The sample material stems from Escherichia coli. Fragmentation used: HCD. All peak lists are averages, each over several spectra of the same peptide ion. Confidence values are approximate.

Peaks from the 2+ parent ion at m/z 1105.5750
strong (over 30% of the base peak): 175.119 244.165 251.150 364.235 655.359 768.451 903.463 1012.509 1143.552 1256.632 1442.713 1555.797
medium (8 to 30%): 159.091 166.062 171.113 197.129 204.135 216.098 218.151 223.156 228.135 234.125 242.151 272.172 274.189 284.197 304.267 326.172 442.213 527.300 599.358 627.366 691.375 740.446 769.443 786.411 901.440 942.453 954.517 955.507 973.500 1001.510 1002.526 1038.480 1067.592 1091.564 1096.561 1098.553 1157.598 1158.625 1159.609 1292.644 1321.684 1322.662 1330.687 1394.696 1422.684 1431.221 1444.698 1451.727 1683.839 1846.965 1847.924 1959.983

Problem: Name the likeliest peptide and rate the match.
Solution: LHLYQIWIMPEENGITPR
Estimated probability: 0.99

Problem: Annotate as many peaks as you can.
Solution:
159.091  immonium W
171.113  int. GI
175.119  y_1
223.156  a_2
242.151  int. QI
251.150  b_2
272.172  y_2
364.235  b_3
527.300  b_4
627.366  a_5
655.359  b_5
740.446  a_6
768.451  b_6
769.443  b_6 iso1
786.411  y_7
954.517  b_7
955.507  b_7 iso1
1012.509  y_9
1096.561  parent-H2O++
1143.552  y_10
1256.632  y_11
1442.713  y_12
1555.797  y_13
1683.839  y_14
1959.983  y_16

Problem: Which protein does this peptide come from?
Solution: Quercetin 2,3-dioxygenase (yhhW, P46852), residues 112 to 129.